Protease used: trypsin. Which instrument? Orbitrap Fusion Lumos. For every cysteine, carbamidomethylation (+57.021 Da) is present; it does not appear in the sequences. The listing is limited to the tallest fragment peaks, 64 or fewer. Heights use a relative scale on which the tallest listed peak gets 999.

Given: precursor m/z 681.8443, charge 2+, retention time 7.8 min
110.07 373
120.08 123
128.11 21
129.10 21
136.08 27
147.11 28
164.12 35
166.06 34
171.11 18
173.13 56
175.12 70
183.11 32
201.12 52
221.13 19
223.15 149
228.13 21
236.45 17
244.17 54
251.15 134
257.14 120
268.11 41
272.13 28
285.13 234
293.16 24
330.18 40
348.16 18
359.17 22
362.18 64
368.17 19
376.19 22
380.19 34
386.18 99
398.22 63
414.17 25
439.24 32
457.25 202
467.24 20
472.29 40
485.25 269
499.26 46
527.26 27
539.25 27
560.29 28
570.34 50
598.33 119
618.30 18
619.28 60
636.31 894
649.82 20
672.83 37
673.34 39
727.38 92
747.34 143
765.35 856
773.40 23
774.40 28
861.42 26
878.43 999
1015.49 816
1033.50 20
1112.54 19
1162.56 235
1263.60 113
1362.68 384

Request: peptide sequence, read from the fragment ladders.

Converting the precursor at m/z 681.8443 (2+) to neutral mass gives 1361.674 Da.

From a start of water plus a proton (19.018), the y ions read from the C-terminal end:
y1 175.12: +156.10 = R
y3 376.19: +201.07 = a gap that may be N + S (this step gives no order)
y4 539.25: +163.06 = Y
y5 636.31: +97.06 = P
y6 765.35: +129.04 = E
y7 878.43: +113.08 = L/I
y8 1015.49: +137.06 = H
y9 1162.56: +147.07 = F
y10 1263.60: +101.04 = T
From the final y ion to the full peptide (MH+): 99.08 = V

The b series is read from the N-terminus and starts from a proton (1.007):
b2 201.12: +200.11 = a gap that may be L/I + S, or T + V (this step gives no order)
b4 485.25: +284.13 = a gap that may be F + H (this step gives no order)
b5 598.33: +113.08 = L/I
b6 727.38: +129.05 = E

That gives VTFHLEPY<gap 201.07>R; these steps do not settle the rest. I and L are not distinguished.

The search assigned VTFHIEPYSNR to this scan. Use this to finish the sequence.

201.07: SN, 201.075 by calculation
Peptide mass: 1361.673 Da (calculated).

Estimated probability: 99%
Peaks accounted for: H immonium at 110.07, F immonium at 120.08, Y immonium at 136.08, a2 at 173.13, y1 at 175.12, b2-H2O at 183.11, b2 at 201.12, HI-CO internal at 223.15, HI internal at 251.15, FH-CO internal at 257.14, y2-NH3 at 272.13, FH internal at 285.13, b3-H2O at 330.18, PYS internal at 348.16, y3-NH3 at 359.17, HIE-H2O internal at 362.18, TFH-H2O internal at 368.17, y3 at 376.19, HIE internal at 380.19, TFH internal at 386.18, FHI internal at 398.22, a4 at 457.25, b4-H2O at 467.24, b4 at 485.25, FHIE internal at 527.26, y4 at 539.25, a5 at 570.34, b5 at 598.33, y5-H2O at 618.30, y5-NH3 at 619.28, y5 at 636.31, parent-H2O++ at 672.83, parent-H2O++ isotope at 673.34, b6 at 727.38, y6-H2O at 747.34, y6 at 765.35, y7 at 878.43, y8 at 1015.49, y9 at 1162.56, y10 at 1263.60, parent at 1362.68